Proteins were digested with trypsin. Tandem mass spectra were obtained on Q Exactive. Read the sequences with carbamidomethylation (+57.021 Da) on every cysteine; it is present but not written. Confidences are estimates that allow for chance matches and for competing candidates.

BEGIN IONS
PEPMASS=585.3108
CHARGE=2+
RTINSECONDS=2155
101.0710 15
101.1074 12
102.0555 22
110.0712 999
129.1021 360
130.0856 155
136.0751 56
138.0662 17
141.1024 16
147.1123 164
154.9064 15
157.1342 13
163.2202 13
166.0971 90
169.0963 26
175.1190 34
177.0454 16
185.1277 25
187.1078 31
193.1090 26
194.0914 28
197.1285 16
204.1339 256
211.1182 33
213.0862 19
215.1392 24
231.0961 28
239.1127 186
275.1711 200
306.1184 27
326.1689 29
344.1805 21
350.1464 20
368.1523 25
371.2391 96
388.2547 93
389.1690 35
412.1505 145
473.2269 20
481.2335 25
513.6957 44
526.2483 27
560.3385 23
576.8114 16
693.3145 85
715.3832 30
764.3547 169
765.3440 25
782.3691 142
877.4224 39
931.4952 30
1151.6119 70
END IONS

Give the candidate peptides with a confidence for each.
HTELETALAGK
Confidence: 0.99
Could also be: n/a

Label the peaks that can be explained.
147.11 (y1+), 204.13 (y2+), 275.17 (y3+), 388.25 (y4+), 560.34 (y6+), 931.50 (y9+), 239.11 (b2+), 368.15 (b3+), 481.23 (b4+), 782.37 (b7+), 129.10 (y1-H2O+), 130.09 (y1-NH3+), 187.11 (y2-NH3+), 350.15 (b3-H2O+), 693.31 (b6-H2O+), 764.35 (b7-H2O+), 211.12 (a2+), 157.13 (int(AL-CO)), 185.13 (int(AL)), 213.09 (int(TE-H2O)), 231.10 (int(TE)), 326.17 (int(TEL-H2O)), 344.18 (int(TEL)), 101.11 (imm K), 102.06 (imm E), 110.07 (imm H)

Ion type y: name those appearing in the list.
y1, y2, y3, y4, y6 and y9.

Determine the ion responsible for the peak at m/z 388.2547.
What appears at m/z 388.2547 is y4+, namely the last 4 residues (LAGK), charge 1+.